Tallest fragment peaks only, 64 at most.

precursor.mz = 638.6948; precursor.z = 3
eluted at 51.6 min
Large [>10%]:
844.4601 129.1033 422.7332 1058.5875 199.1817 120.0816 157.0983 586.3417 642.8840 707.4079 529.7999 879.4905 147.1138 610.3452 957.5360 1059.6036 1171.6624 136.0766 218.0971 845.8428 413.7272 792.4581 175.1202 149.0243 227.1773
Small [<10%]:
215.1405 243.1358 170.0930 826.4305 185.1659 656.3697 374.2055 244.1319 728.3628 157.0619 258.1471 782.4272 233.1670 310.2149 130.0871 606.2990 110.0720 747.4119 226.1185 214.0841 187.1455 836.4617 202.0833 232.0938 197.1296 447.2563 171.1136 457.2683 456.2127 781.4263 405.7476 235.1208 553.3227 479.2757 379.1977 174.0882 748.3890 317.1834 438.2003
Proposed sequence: GVSSGLELITLPHGHQLR
Chance of being right: 0.99
Modifications: none | Elemental formula: C84H140N26O25 | Calculated mass: 1913.0483 Da | Matched intensity: 69% | Source protein: Breast cancer anti-estrogen resistance protein 3 (BCAR3, O75815) | Location: 578-595 | Species: Homo sapiens | Observed mass: 1913.063 Da | Stretches of unproven order: G1-V2, G5-L6, H15-L17
Annotation: 175.1202 -> y1; 553.3227 -> y4; 610.3452 -> y5; 747.4119 -> y6; 374.2055 -> y6(2+); 844.4601 -> y7; 422.7332 -> y7(2+); 479.2757 -> y8(2+); 1058.5875 -> y9; 529.7999 -> y9(2+); 1171.6624 -> y10; 586.3417 -> y10(2+); 642.8840 -> y11(2+); 707.4079 -> y12(2+); 792.4581 -> y14(2+); 879.4905 -> y16(2+); 157.0983 -> b2; 244.1319 -> b3; 957.5360 -> b10; 226.1185 -> b3-18; 129.1033 -> a2; 171.1136 -> internal GL; 187.1455 -> internal IT-28; 197.1296 -> internal IT-18; 199.1817 -> internal LI-28; 214.0841 -> internal SSG-18; 215.1405 -> internal IT; 227.1773 -> internal LI; 232.0938 -> internal SSG; 235.1208 -> internal PH; 243.1358 -> internal LE; 258.1471 -> internal SGL; 457.2683 -> internal ELIT; 110.0720 -> H immonium

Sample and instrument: Sample species: Homo sapiens. Fragmentation | HCD.